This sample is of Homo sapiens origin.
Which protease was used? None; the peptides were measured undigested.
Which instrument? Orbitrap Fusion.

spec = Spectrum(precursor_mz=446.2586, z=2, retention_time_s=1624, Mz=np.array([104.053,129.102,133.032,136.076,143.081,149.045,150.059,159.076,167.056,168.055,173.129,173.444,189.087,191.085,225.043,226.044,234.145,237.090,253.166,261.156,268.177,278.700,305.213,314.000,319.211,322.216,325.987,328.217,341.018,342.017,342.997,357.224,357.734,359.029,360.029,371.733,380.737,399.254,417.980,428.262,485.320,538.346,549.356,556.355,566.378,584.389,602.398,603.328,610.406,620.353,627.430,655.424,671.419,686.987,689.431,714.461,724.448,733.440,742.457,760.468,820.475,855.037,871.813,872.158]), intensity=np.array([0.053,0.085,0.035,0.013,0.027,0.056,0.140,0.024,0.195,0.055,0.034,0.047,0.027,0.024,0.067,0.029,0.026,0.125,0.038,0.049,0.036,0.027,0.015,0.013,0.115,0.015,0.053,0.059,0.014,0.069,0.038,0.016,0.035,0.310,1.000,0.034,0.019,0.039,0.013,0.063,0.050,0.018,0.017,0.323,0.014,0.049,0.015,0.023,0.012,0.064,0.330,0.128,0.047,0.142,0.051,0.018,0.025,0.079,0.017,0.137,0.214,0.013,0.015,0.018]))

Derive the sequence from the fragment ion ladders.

The precursor sits at m/z 446.2586 with charge 2+, so the neutral mass is 890.503 Da.

y series, C-terminal end first, starting from the mass of water plus a proton (19.018):
y1 150.059: +131.041 = M
y2 237.090: +87.031 = S
y ion 620.353: +383.263 = residues left unassigned
y ion 733.440: +113.087 = L/I
y ion 820.475: +87.035 = S
Subtract the last y ion from the whole peptide (MH+): 71.03 = A

b ladder from the N-terminus, baseline proton = 1.007:
b2 159.076: +158.069 = a gap that may be A + S, or G + T (this step gives no order)
b4 428.262: +269.186 = a gap that may be L/I + R (this step gives no order)
b5 556.355: +128.093 = K
b6 655.424: +99.069 = V
b7 742.457: +87.033 = S
Delta (MH+ - H2O - last b): 131.04 = M

Joining the ladders at b 428.262 and y 620.353: 156.10 = R

Matched to ASLRKVSM, 890.501 Da calc. Note that the steps do not separate L from I.

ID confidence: firm, 99%
Interpreted peaks: M immonium (104.053); y1 (150.059); b2 (159.076); y2 (237.090); b6-H2O++ (319.211); b6++ (328.217); int. SLR (357.224); b7++ (371.733); b4 (428.262); int. SLRK (485.320); b5-H2O (538.346); b5 (556.355); y5-NH3 (603.328); y5 (620.353); a6 (627.430); b6 (655.424); a7 (714.461); b7-H2O (724.448); y6 (733.440); b7 (742.457); y7 (820.475)